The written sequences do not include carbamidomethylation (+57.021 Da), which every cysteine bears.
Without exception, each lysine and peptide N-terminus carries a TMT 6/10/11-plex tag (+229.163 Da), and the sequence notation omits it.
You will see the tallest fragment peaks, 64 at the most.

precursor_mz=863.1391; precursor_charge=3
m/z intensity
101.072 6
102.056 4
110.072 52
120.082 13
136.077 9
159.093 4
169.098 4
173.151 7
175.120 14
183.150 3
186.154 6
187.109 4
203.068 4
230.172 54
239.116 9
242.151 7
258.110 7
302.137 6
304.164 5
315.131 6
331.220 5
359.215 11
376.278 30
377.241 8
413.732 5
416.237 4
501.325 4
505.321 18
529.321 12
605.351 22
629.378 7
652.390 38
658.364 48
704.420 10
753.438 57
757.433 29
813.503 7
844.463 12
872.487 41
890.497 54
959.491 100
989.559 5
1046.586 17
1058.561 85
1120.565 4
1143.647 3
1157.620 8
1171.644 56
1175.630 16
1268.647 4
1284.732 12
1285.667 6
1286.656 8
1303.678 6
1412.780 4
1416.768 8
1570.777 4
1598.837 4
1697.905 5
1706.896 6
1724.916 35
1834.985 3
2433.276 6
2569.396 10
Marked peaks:
mz,ion
959.491,b7
1058.561,b8
753.438,y4
1171.644,b9
890.497,y5
230.172,intact tag
110.072,imm H
658.364,b4
872.487,y13++
652.390,y3
376.278,y1
757.433,b5
505.321,y2
1046.586,y7
1175.630,y8
120.082,imm F
844.463,b6
529.321,b3
1284.732,b10
359.215,b1
239.116,int. HT
1286.656,y9-NH3
1416.768,y10
1157.620,y8-H2O
242.151,int. IQ
258.110,int. QE
1303.678,y9
315.131,int. QEG
302.137,int. VSD
1285.667,y9-H2O
101.072,imm Q
331.220,a1
989.559,y6
501.325,a3
102.056,imm E
169.098,int. VS-H2O
416.237,b2
1412.780,b11
187.109,int. VS
203.068,int. SD
1834.985,b15
1143.647,a9
Best hit: EGLEVSDVIIQEGVHTFEK
Match probability: 0.99
Runners-up: none
Modified residues: only the fixed ones
Molecular formula: C110[13C]8H189N25[15N]2O37
Calculated monoisotopic mass: 2586.3947 Da

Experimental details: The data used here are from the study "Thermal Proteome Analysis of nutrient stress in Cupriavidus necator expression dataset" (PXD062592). The sample was sourced from Cupriavidus necator H16. Sample details: strain: H16; material: cells. The proteins were cleaved with trypsin. MS/MS acquired on Q Exactive. Where isotope peaks gave a fragment's charge, it was converted to its singly charged m/z.